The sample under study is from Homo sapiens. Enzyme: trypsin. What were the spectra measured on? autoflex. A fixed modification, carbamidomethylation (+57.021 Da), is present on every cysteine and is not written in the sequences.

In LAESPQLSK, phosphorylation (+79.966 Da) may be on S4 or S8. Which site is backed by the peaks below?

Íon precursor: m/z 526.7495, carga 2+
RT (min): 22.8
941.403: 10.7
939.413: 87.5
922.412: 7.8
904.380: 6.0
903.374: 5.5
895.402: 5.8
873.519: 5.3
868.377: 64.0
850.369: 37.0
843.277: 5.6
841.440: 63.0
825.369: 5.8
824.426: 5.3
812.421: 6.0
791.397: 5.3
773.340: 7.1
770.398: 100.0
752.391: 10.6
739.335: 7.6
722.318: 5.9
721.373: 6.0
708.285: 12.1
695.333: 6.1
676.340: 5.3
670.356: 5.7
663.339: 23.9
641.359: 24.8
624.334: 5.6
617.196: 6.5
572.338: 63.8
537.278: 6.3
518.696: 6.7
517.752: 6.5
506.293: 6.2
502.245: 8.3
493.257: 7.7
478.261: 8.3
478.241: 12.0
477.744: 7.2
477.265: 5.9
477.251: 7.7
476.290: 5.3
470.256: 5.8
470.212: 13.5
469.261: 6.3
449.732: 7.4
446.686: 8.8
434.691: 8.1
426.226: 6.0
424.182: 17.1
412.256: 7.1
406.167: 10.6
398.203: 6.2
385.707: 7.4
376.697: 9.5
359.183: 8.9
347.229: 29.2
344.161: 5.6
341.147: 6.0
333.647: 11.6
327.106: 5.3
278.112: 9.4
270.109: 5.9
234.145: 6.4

It is on S4, making the peptide LAES[+79.9663]PQLSK. There is a fit between y_2 at 234.145, y_3 at 347.229 and y_5 at 572.338 and S4, and none between y_2 at 234.145, y_3 at 347.229 and y_5 at 572.338 and S8.

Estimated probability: 0.99
Annotated peaks:
y_2: 234.145
y_3: 347.229
y_7-H3PO4^2+: 385.707
y_7^2+: 434.691
y_8^2+: 470.212
parent-H2O^2+: 517.752
y_5: 572.338
y_6-H3PO4: 641.359
y_6: 739.335
y_7-H3PO4: 770.398
y_8-H3PO4: 841.440
y_7-H2O: 850.369
y_7: 868.377
y_8: 939.413